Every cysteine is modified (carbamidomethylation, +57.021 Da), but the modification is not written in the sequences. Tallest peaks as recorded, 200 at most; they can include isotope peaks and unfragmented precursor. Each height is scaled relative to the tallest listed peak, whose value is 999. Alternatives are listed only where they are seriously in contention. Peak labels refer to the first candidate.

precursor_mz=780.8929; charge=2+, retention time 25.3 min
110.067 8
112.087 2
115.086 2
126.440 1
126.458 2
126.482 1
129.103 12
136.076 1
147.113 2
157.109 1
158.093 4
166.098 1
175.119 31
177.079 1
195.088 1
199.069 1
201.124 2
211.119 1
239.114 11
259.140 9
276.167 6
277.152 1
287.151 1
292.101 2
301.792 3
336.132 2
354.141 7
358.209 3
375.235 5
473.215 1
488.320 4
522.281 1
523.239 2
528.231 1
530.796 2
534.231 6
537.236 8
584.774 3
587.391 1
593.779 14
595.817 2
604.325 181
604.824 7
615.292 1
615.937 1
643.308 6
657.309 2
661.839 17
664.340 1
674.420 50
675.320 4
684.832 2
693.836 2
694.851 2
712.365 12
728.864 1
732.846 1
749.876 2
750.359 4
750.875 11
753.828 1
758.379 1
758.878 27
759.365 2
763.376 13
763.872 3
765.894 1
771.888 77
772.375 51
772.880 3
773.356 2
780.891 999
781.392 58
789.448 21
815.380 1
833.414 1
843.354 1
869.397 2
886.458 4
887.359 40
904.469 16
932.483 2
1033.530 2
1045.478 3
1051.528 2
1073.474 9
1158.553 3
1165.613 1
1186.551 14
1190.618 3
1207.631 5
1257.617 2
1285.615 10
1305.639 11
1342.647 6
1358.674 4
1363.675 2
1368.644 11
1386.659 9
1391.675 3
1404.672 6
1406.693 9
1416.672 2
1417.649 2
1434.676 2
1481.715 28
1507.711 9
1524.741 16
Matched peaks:
175.119  y1 +R
276.167  y2 +T
375.235  y3 +V
488.320  y4 +I
587.391  y5 +V
674.420  y6 +S
789.448  y7 +D
904.469  y8 +D
530.796  y9^2+ +R
604.325  y10^2+ +F
661.839  y11^2+ +D
712.365  y12^2+ +T
239.114  b2 +HT
354.141  b3 +D
657.309  b5 +FR
887.359  b7 +DD
1073.474  b9 +SV
537.236  b9^2+
1186.551  b10 +I
593.779  b10^2+
1285.615  b11 +V
643.308  b11^2+
1386.659  b12 +T
693.836  b12^2+
157.109  y1-H2O
158.093  y1-NH3
259.140  y2-NH3
358.209  y3-NH3
886.458  y8-H2O
522.281  y9-NH3^2+
1190.618  y10-NH3
595.817  y10-NH3^2+
1305.639  y11-NH3
1406.693  y12-NH3
336.132  b3-H2O
528.231  b9-H2O^2+
584.774  b10-H2O^2+
1368.644  b12-H2O
684.832  b12-H2O^2+
211.119  a2
1158.553  a10
1257.617  a11
1358.674  a12
771.888  p-H2O^2+
772.375  p-NH3^2+
780.891  p^2+
201.124  internal VT
534.231  internal DFRD
112.087  imm. R-NH3
604.824  y10^2+ M+1
772.880  p-NH3^2+ M+1
781.392  p^2+ M+1
Top hit: HTDFRDDSVIVTR (confidence 99%)
Modifications: none | Precursor mass error: +1.3 ppm | Source protein: Amine oxidase (SMACR_00731, A0A8S9A3S4) | Position in protein: 361-373 | Measured neutral mass: 1559.771 Da | Order not shown by the fragments: none

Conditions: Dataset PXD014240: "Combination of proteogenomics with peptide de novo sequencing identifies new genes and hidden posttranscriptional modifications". The sample is from Sordaria macrospora. Experimental condition: strain: R19027 (wild type); genotype: wild type; genome: PRJNA391581; material: mycelium; time: 7 days; medium: BMM liquid medium; method: trypsin digestion, pH 8. The digestion used trypsin.